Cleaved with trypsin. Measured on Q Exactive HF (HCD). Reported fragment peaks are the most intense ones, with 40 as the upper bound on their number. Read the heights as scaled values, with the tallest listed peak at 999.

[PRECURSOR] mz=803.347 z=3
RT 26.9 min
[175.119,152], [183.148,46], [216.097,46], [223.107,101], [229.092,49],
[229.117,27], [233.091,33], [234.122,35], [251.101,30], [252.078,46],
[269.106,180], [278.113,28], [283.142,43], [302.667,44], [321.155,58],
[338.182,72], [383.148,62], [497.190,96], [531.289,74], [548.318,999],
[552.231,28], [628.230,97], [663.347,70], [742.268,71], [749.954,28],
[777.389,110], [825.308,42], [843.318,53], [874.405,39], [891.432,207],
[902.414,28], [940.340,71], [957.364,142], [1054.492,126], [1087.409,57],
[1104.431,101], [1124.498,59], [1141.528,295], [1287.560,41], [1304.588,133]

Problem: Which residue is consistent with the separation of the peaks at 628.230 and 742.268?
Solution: The step is 114.038; asparagine (N) has residue mass 114.043 and matches it.

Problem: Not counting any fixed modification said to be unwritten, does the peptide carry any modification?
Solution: None to report.

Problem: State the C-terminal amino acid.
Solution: R, arginine.

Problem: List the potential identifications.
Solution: {"MHNNMNTNFYSYNNDPIYR": 0.99}

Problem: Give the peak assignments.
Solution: y_4 548.318, y_9 1141.528, y_7 891.432, b_2 269.106, y_1 175.119, b_8 957.364, y_10 1304.588, y_8 1054.492, y_6 777.389, int. YS-CO 223.107, b_9 1104.431, b_5 628.230, b_4 497.190, y_4-NH3 531.289, y_2 338.182, b_8-NH3 940.340, b_6 742.268, y_5 663.347, b_3 383.148, y_9-NH3 1124.498, y_2-NH3 321.155, b_9-NH3 1087.409, b_7 843.318, int. NN 229.092, int. NT 216.097, b_7-H2O 825.308, y_10-NH3 1287.560, y_7-NH3 874.405, int. YS-H2O 233.091, int. YS 251.101, int. YN 278.113

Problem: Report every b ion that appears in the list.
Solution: b2, b3, b4, b5, b6, b7, b8 and b9.